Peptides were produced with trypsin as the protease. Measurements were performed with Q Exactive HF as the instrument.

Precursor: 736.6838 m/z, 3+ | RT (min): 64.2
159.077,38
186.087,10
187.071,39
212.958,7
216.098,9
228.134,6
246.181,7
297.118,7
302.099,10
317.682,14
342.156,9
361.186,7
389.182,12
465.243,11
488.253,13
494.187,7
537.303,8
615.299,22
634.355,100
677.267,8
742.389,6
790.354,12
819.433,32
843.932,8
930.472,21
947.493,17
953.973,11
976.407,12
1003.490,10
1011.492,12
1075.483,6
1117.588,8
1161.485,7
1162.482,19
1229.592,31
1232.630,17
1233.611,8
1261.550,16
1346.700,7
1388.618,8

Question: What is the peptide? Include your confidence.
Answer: GEDGYGFHLN[Deamidated]AVQGQPGSFVK - almost certain

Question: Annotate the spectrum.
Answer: 246.181: y2, 537.303: y5, 634.355: y6, 317.682: y6++, 819.433: y8, 947.493: y9, 1117.588: y11, 1232.630: y12, 843.932: y16++, 953.973: y18++, 1011.492: y19++, 187.071: b2, 302.099: b3, 976.407: b9, 1162.482: b11, 1261.550: b12, 930.472: y9-NH3, 465.243: y9-H2O++, 159.077: a2, 186.087: int(QG), 228.134: int(VQ), 342.156: int(GFH), 389.182: int(PGSF), 488.253: int(PGSFV)

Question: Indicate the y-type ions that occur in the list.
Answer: y2, y5, y6, y8, y9, y11, y12, y16, y18 and y19.

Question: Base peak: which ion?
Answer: Ion y6 is the peak at m/z 634.355: the last 6 residues (PGSFVK), charge 1+.

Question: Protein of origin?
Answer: PDZ domain containing 1 (PDZK1, A0A452DI72), residues 175 to 195.